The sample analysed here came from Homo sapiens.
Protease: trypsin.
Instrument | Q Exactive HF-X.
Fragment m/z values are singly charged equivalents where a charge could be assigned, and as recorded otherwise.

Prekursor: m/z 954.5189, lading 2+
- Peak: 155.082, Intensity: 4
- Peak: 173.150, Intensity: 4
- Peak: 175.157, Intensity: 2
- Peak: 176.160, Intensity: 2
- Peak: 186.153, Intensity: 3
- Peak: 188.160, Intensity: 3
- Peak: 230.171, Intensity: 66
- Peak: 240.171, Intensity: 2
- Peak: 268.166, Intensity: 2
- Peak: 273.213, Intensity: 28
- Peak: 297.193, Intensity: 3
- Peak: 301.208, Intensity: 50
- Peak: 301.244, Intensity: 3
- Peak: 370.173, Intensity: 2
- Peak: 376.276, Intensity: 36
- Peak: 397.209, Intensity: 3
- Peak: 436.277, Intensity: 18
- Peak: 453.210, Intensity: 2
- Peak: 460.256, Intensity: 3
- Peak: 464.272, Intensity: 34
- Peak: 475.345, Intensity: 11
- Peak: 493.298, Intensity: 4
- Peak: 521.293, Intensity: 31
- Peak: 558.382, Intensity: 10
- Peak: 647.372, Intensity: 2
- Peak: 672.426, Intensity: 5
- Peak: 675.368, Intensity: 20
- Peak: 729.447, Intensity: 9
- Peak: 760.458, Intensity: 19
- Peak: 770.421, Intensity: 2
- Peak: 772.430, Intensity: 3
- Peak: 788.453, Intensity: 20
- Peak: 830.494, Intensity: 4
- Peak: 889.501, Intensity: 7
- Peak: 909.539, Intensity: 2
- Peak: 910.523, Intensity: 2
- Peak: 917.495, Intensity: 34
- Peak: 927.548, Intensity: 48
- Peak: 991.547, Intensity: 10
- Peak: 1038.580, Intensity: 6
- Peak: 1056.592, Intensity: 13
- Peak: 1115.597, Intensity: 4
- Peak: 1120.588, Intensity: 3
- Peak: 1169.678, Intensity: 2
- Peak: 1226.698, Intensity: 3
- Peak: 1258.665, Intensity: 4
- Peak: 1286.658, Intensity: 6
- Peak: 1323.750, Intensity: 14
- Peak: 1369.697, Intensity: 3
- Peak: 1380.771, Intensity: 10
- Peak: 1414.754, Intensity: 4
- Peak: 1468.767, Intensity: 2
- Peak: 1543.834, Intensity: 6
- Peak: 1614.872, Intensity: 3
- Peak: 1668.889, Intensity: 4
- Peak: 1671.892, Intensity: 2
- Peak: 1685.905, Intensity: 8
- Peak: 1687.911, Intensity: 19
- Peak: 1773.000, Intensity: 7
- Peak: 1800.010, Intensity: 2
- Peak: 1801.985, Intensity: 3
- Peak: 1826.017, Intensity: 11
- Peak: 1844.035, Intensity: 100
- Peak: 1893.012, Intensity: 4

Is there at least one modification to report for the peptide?
Yes. Mods: a TMT 6/10/11-plex tag on the N-terminus, oxidation on M12 and a TMT 6/10/11-plex tag on K14.

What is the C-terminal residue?
Lysine [K].

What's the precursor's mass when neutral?
The calculation (m/z − 1.00728) × 2 returns 1907.023 Da.

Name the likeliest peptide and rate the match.
[+229.1629]-AYGPGIEPTGNM[+15.9949]VK[+229.1629] (almost certain, 99%)

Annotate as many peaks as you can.
376.276 y1, 475.345 y2, 991.547 y7, 1120.588 y8, 301.208 b1, 464.272 b2, 521.293 b3, 675.368 b5, 788.453 b6, 917.495 b7, 1115.597 b9, 1286.658 b11, 558.382 y3-CH4SO, 672.426 y4-CH4SO, 729.447 y5-CH4SO, 830.494 y6-CH4SO, 927.548 y7-CH4SO, 1056.592 y8-CH4SO, 1169.678 y9-CH4SO, 1226.698 y10-CH4SO, 1323.750 y11-CH4SO, 1380.771 y12-CH4SO, 1543.834 y13-CH4SO, 1369.697 b12-CH4SO, 1468.767 b13-CH4SO, 273.213 a1, 436.277 a2, 493.298 a3, 647.372 a5, 760.458 a6, 889.501 a7, 1258.665 a11, 155.082 internal GP, 268.166 internal PGI, 370.173 internal PTGN, 397.209 internal PGIE, 230.171 intact tag